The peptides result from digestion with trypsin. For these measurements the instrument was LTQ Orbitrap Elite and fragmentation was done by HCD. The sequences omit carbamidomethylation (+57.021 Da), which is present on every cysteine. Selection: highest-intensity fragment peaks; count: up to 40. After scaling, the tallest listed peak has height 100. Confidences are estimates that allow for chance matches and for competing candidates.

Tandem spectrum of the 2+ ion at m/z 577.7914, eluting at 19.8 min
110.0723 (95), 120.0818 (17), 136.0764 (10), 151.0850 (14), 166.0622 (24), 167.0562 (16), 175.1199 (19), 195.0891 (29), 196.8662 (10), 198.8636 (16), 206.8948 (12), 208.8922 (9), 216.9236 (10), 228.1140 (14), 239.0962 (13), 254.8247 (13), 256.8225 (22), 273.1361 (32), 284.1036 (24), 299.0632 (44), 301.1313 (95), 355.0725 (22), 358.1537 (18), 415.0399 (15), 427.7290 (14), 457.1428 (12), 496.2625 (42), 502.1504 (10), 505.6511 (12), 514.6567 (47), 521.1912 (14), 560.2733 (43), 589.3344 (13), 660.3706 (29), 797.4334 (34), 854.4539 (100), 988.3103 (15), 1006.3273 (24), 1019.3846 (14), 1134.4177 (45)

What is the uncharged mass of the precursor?
Applying (m/z − 1.00728) × 2 yields 1153.568 Da.

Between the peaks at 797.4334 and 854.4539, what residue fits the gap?
A residue mass of 57.0215, that of glycine (G), matches the observed gap of 57.0205.

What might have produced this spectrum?
YHGHATEIAR, very strong, 99%

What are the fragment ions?
immonium H at 110.0723; immonium Y at 136.0764; y1 at 175.1199; int(HG) at 195.0891; a2 at 273.1361; b2 at 301.1313; b3 at 358.1537; y8²⁺ at 427.7290; y9²⁺ at 496.2625; y5 at 589.3344; y6 at 660.3706; y7 at 797.4334; y8 at 854.4539

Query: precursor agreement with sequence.
Error +4.7 ppm vs. calculated m/z 577.7887.

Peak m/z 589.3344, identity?
The identity of the m/z 589.3344 peak is y5: the last 5 residues (TEIAR), charge 1+.